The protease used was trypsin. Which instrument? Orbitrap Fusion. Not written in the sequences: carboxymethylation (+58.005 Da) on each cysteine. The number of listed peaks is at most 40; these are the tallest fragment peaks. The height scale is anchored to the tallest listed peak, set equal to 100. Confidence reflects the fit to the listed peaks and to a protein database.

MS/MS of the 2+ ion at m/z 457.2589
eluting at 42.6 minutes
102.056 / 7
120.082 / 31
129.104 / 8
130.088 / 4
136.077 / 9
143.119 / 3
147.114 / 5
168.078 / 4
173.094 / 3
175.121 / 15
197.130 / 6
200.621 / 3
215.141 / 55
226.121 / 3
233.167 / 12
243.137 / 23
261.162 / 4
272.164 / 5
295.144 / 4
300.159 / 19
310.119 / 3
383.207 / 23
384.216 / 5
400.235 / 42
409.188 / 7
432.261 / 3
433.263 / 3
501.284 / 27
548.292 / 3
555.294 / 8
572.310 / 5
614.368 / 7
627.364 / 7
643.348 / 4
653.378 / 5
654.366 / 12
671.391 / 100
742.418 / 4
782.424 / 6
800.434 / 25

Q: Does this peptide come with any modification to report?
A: Modifications to report: none.

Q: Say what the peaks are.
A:
y_1 +R 175.12
y_4 +PGA 400.24
y_4 2+ 200.62
y_5 +T 501.28
y_6 +L 614.37
y_7 +G 671.39
y_8 +E 800.43
b_2 +LE 243.14
b_3 +G 300.16
y_4-NH3 383.21
y_7-H2O 653.38
y_7-NH3 654.37
y_8-H2O 782.42
a_2 215.14
a_3 272.16
PGA internal 226.12
imm E 102.06

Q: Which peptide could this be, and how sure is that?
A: LEGLTPGAR
Match confidence: near certain

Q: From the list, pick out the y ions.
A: y1, y4, y5, y6, y7 and y8.

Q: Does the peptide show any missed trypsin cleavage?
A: No site was missed.